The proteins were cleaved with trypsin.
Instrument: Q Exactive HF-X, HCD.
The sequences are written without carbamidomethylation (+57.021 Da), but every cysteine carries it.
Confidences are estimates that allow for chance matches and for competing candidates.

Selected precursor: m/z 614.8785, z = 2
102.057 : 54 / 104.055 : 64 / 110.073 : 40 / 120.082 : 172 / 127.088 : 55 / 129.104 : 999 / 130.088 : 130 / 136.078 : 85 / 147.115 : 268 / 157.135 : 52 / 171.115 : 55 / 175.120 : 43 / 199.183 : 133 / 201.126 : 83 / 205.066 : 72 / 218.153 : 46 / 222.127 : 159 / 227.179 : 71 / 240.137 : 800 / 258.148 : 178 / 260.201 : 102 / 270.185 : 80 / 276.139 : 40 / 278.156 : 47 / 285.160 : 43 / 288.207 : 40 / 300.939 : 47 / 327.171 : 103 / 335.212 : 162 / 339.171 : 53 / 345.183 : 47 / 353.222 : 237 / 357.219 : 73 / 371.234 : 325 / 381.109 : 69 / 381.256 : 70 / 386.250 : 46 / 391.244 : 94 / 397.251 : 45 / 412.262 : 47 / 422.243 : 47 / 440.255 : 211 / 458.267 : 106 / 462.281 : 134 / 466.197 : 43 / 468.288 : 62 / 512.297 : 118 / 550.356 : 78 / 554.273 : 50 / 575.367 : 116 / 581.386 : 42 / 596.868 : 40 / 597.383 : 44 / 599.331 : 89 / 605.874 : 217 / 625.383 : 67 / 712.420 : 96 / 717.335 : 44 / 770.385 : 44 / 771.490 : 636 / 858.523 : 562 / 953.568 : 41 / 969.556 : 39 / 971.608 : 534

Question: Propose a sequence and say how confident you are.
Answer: EKLSPVLAMIK
Confidence: 0.99

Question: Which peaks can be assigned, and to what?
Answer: a1 102.057 | immonium M 104.055 | y1-H2O 129.104 | y1-NH3 130.088 | y1 147.115 | int(LS) 201.126 | b2-H2O 240.137 | b2 258.148 | y2 260.201 | b3-H2O 353.222 | b3 371.234 | int(PVLA) 381.256 | y7 2+ 386.250 | y3 391.244 | int(LSPV) 397.251 | b4-H2O 440.255 | b4 458.267 | y4 462.281 | int(PVLAM) 512.297 | y10 2+ 550.356 | y5 575.367 | p-H2O 2+ 605.874 | int(PVLAMI) 625.383 | y7 771.490 | y8 858.523 | b9 969.556 | y9 971.608

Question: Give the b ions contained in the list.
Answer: b2, b3, b4 and b9.

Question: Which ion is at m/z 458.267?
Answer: The peak at m/z 458.267 comes from b4, that is, the first 4 residues (EKLS), charge 1+.